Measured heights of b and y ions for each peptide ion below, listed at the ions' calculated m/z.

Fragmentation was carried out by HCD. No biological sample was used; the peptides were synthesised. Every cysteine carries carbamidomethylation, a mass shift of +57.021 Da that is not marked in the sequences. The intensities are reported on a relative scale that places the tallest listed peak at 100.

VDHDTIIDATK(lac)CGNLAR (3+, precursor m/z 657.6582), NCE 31
175.119,94%(y(1)) 215.103,1%(b(2))
246.156,22%(y(2)) 341.164,10%(b(6)²⁺)
352.162,5%(b(3)) 359.240,31%(y(3))
467.188,21%(b(4)) 473.283,9%(y(4))
490.738,8%(b(9)²⁺) 530.305,100%(y(5))
541.262,4%(b(10)²⁺) 568.236,27%(b(5))
641.320,10%(b(11)²⁺) 681.320,65%(b(6))
749.846,1%(b(13)²⁺) 794.404,16%(b(7))
878.936,6%(y(15)²⁺) 898.928,8%(b(16)²⁺)
909.431,20%(b(8)) 980.468,13%(b(9))
1081.516,14%(b(10)) 1290.647,1%(y(11))

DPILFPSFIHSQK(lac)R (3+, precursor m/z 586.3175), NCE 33
175.119,11%(y(1)) 213.087,29%(b(2))
326.171,36%(b(3)) 364.196,14%(y(5)²⁺)
375.235,3%(y(2)) 420.738,4%(y(6)²⁺)
439.255,11%(b(4)) 494.272,8%(y(7)²⁺)
503.294,6%(y(3)) 537.788,13%(y(8)²⁺)
586.315,100%(y(9)²⁺) 586.324,100%(b(5))
590.326,39%(y(4)) 659.849,40%(y(10)²⁺)
716.391,6%(y(11)²⁺) 727.385,62%(y(5))
772.933,1%(y(12)²⁺) 840.469,22%(y(6))
987.537,12%(y(7)) 1074.569,22%(y(8))
1171.622,31%(y(9)) 1318.690,2%(y(10))

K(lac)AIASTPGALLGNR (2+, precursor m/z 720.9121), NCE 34
175.119,79%(y(1)) 272.160,15%(b(2))
289.162,74%(y(2)) 346.183,10%(y(3))
385.245,16%(b(3)) 572.352,68%(y(5))
700.410,100%(y(7)) 741.414,11%(b(7))

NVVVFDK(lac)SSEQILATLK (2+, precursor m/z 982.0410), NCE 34
147.113,8%(y(1)) 214.119,100%(b(2))
260.197,8%(y(2)) 313.187,100%(b(3))
361.245,15%(y(3)) 412.255,15%(b(4))
432.282,19%(y(4)) 545.366,24%(y(5))
645.369,1%(y(11)²⁺) 658.450,9%(y(6))
786.508,8%(y(7)) 915.551,5%(y(8))
1002.583,17%(y(9)) 1089.615,32%(y(10))
1289.731,17%(y(11)) 1404.758,25%(y(12))
1551.826,34%(y(13)) 1650.895,17%(y(14))
1749.963,6%(y(15))

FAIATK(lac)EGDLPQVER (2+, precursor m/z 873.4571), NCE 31
175.119,91%(y(1)) 219.113,100%(b(2))
304.162,41%(y(2)) 332.197,44%(b(3))
403.230,20%(y(3)) 403.234,20%(b(4))
521.762,2%(y(9)²⁺) 531.289,3%(y(4))
628.341,96%(y(5)) 672.344,11%(y(11)²⁺)
672.346,11%(b(12)²⁺) 741.425,51%(y(6))
764.404,11%(y(13)²⁺) 786.401,1%(b(14)²⁺)
856.452,57%(y(7)) 890.462,4%(b(8))
913.474,48%(y(8)) 1042.516,46%(y(9))
1242.632,9%(y(10)) 1343.680,5%(y(11))
1343.684,5%(b(12)) 1414.717,9%(y(12))
1571.795,2%(b(14))

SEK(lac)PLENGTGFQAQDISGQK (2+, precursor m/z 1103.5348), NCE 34
147.113,13%(y(1)) 217.082,17%(b(2))
275.171,10%(y(2)) 332.193,41%(y(3))
417.198,100%(b(3)) 419.225,87%(y(4))
532.309,47%(y(5)) 647.336,31%(y(6))
775.394,24%(y(7)) 846.432,75%(y(8))
895.439,14%(y(17)²⁺) 974.490,14%(y(9))
1121.559,22%(y(10)) 1178.580,47%(y(11))
1279.628,18%(y(12)) 1336.649,40%(y(13))
1450.692,42%(y(14)) 1579.735,24%(y(15))
1692.819,12%(y(16)) 1789.871,14%(y(17))

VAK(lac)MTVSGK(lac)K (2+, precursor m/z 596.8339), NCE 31
147.113,16%(y(1)) 171.113,19%(b(2))
347.229,5%(y(2)) 371.229,51%(b(3))
395.212,14%(b(7)²⁺) 404.250,13%(y(3))
491.282,47%(y(4)) 502.269,2%(b(4))
511.781,28%(y(8)²⁺) 547.300,11%(y(9)²⁺)
590.351,13%(y(5)) 603.317,1%(b(5))
691.398,60%(y(6)) 789.417,100%(b(7))
822.439,79%(y(7)) 1022.555,32%(y(8))
1093.592,10%(y(9))

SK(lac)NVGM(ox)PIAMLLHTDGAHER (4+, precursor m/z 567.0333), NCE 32
175.119,92%(y(1)) 279.648,12%(b(5)²⁺)
285.143,5%(y(5)²⁺) 304.162,5%(y(2))
353.165,18%(b(6)²⁺) 401.692,1%(b(7)²⁺)
402.198,1%(b(3)) 441.220,22%(y(3))
450.891,4%(y(12)³⁺) 461.710,10%(y(8)²⁺)
494.260,7%(b(13)³⁺) 501.267,15%(b(4))
512.258,7%(y(4)) 518.252,8%(y(9)²⁺)
520.937,2%(y(14)³⁺) 527.942,3%(b(14)³⁺)
558.288,100%(b(5)) 566.285,41%(b(15)³⁺)
569.279,20%(y(5)) 569.948,2%(y(15)³⁺)
574.794,11%(y(10)²⁺) 640.314,14%(y(11)²⁺)
675.833,37%(y(12)²⁺) 684.306,10%(y(6))
705.324,20%(b(6)) 732.375,3%(y(13)²⁺)
780.901,41%(y(14)²⁺) 785.354,23%(y(7))
802.376,2%(b(7)) 854.419,2%(y(15)²⁺)
915.460,7%(b(8)) 922.413,25%(y(8))
1035.497,12%(y(9)) 1148.581,6%(y(10))
1350.658,2%(y(12)) 1560.795,1%(y(14))

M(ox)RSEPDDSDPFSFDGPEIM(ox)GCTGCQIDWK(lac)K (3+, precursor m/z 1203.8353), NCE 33
147.113,14%(y(1)) 304.144,6%(b(2))
347.229,59%(y(2)) 520.218,37%(b(4))
525.196,6%(b(9)²⁺) 533.308,40%(y(3))
647.256,6%(b(11)²⁺) 648.335,44%(y(4))
732.298,16%(b(6)) 761.419,24%(y(5))
847.325,20%(b(7)) 889.478,7%(y(6))
934.357,6%(b(8)) 963.378,5%(b(17)²⁺)
1041.950,9%(y(17)²⁺) 1049.384,100%(b(9))
1106.530,6%(y(8)) 1293.505,19%(b(11))
1380.537,8%(b(12)) 1642.633,9%(b(14))
1699.654,9%(b(15))

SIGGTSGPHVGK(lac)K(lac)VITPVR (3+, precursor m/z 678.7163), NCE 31
175.119,31%(y(1)) 186.124,7%(y(3)²⁺)
201.123,41%(b(2)) 258.145,8%(b(3))
274.187,3%(y(2)) 315.166,1%(b(4))
371.240,14%(y(3)) 472.288,35%(y(4))
560.267,15%(b(7)) 585.372,16%(y(5))
684.440,5%(y(6)) 689.414,1%(y(11)²⁺)
725.388,1%(b(14)²⁺) 737.941,7%(y(12)²⁺)
766.451,14%(y(13)²⁺) 809.967,11%(y(14)²⁺)
884.556,1%(y(7)) 889.002,12%(y(16)²⁺)
917.513,100%(y(17)²⁺) 950.469,6%(b(11))
1084.672,2%(y(8)) 1141.694,31%(y(9))
1150.585,5%(b(12)) 1240.762,3%(y(10))

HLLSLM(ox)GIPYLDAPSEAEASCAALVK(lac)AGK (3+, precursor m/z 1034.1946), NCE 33
147.113,25%(y(1)) 204.134,17%(y(2))
251.150,10%(b(2)) 275.171,30%(y(3))
451.266,6%(b(4)) 475.287,48%(y(4))
564.350,7%(b(5)) 574.356,14%(y(5))
687.440,14%(y(6)) 711.386,14%(b(6))
758.477,10%(y(7)) 768.407,20%(b(7))
769.408,6%(b(14)²⁺) 829.514,9%(y(8))
881.491,100%(b(8)) 1141.607,8%(b(10))
1264.114,6%(b(24)²⁺) 1369.718,16%(b(12))
1440.755,29%(b(13))

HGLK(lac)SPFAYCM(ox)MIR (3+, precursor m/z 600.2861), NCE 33
175.119,100%(y(1)) 195.088,11%(b(2))
254.648,10%(b(4)²⁺) 288.203,57%(y(2))
298.164,9%(b(5)²⁺) 346.690,23%(b(6)²⁺)
508.288,20%(b(4)) 566.279,30%(y(4))
595.320,58%(b(5)) 839.441,17%(b(7))
910.478,22%(b(8)) 1073.542,6%(b(9))

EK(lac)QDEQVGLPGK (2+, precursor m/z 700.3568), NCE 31
147.113,13%(y(1)) 204.134,13%(y(2))
301.187,100%(y(3)) 330.166,12%(b(2))
414.271,5%(y(4)) 465.214,1%(b(7)²⁺)
471.293,18%(y(5)) 493.725,1%(b(8)²⁺)
535.777,1%(y(10)²⁺) 550.267,1%(b(9)²⁺)
570.361,8%(y(6)) 573.251,3%(b(4))
635.836,1%(y(11)²⁺) 698.420,2%(y(7))
702.294,1%(b(5)) 827.462,4%(y(8))
830.353,1%(b(6)) 929.421,1%(b(7))
942.489,12%(y(9)) 986.443,1%(b(8))
1070.548,9%(y(10)) 1099.527,1%(b(9))
1253.601,1%(b(11)) 1270.664,1%(y(11))